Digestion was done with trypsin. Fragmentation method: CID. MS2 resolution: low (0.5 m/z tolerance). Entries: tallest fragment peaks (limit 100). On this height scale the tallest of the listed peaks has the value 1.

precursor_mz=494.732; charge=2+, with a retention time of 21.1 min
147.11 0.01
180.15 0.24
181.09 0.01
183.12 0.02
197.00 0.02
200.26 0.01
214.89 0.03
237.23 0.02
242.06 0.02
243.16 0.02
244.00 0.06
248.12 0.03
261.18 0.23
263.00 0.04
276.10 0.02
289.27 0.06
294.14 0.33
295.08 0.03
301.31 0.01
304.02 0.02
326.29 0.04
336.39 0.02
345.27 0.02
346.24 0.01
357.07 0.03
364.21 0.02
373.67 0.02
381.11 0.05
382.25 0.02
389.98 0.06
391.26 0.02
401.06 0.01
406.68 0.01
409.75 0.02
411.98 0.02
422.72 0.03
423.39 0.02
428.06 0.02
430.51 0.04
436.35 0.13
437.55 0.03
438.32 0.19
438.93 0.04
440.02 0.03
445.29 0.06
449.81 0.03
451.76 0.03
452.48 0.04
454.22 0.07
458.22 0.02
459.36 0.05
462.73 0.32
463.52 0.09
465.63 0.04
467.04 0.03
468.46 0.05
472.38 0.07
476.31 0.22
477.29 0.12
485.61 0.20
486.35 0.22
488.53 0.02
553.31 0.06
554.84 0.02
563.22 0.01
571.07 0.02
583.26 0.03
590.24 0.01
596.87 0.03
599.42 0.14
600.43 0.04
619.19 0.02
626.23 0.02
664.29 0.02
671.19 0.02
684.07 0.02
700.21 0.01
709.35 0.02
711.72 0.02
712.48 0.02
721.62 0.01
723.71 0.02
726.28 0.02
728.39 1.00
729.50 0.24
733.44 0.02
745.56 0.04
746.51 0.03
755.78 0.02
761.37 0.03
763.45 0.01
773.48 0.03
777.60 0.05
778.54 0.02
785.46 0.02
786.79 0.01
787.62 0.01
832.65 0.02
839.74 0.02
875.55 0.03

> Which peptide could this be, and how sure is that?
LM[+15.9949]EYFNR
Match probability: 95%
Alternatives: none found

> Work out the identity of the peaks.
y2 289.27, y3 436.35, y4 599.42, y5 728.39, y6++ 438.32, b2 261.18, b4 553.31, parent-H2O++ 485.61, y3 13C 437.55, y4 13C 600.43, y5 13C 729.50

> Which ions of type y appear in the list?
y2, y3, y4, y5 and y6.

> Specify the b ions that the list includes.
b2 and b4.